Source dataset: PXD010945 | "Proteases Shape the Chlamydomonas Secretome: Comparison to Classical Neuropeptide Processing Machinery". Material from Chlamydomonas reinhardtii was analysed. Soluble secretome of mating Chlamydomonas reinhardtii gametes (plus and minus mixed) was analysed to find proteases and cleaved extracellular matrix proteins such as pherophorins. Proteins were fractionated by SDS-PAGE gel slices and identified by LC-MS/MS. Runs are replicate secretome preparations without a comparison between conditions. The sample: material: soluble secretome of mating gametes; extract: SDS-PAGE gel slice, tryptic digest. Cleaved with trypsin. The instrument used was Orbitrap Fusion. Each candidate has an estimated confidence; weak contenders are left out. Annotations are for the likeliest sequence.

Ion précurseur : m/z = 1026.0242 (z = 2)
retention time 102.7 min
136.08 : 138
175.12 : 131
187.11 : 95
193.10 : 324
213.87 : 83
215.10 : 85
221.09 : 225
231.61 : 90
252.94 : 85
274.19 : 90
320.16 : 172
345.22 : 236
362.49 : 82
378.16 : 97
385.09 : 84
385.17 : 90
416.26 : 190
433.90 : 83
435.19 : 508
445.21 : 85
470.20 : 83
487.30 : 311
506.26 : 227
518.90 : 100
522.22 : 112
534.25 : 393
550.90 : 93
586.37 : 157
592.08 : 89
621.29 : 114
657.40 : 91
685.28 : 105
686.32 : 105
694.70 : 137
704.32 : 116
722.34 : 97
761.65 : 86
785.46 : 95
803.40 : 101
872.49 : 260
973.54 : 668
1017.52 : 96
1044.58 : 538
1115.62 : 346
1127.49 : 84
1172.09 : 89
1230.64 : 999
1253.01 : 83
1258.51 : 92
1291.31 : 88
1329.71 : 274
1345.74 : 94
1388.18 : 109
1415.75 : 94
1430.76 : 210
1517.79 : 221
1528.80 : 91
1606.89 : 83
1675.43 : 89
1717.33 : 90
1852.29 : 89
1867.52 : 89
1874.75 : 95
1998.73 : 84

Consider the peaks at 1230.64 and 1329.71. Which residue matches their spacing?
With a residue mass of 99.07, valine (V) matches the gap of 99.07.

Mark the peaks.
175.12 y1 +R, 274.19 y2 +V, 345.22 y3 +A, 416.26 y4 +A, 487.30 y5 +A, 586.37 y6 +V, 657.40 y7 +A, 785.46 y8 +Q, 872.49 y9 +S, 973.54 y10 +T, 1044.58 y11 +A, 1115.62 y12 +A, 1230.64 y13 +D, 1329.71 y14 +V, 1430.76 y15 +T, 1517.79 y16 +S, 221.09 b2 +GY, 320.16 b3 +V, 435.19 b4 +D, 534.25 b5 +V, 621.29 b6 +S, 722.34 b7 +T, 704.32 b7-H2O, 803.40 b8-H2O, 193.10 a2, 506.26 a5, 1017.52 prec-NH3++, 187.11 int(VS), 215.10 int(VD), 378.16 int(YVD), 136.08 imm Y

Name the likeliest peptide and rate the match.
GYVDVSTVDAATSQAVAAAVR, near certain